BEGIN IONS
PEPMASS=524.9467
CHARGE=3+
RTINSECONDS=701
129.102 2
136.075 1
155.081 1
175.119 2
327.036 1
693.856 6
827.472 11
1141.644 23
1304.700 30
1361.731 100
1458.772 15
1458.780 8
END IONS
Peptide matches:
1) GGPGYSARPENALKR	fairly confident, 90%
Mods: none
Calculated mass: 1571.8168 Da
Intensity explained: 88%
Backbone bonds with an ion: 6 of 14
Protein: Eukaryotic translation initiation factor 3 subunit A (CHLRE_13g564250v5, A0A2K3CZ51)
Protein positions: 7-21
Organism: Chlamydomonas reinhardtii
Ions assigned: immonium Y = 136.075, internal-GP = 155.081, y1 = 175.119, y7 = 827.472, y10 = 1141.644, y11 = 1304.700, y12 = 1361.731, y13 = 1458.780

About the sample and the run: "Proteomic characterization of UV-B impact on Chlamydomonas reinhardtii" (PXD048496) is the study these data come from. Sample: Chlamydomonas reinhardtii. Experimental condition: material: cells, membrane-enriched pellet; treatment: UV-B; time: 16 h; medium: High Salt Medium. Proteins were digested with trypsin. The instrument in this experiment was Q Exactive HF.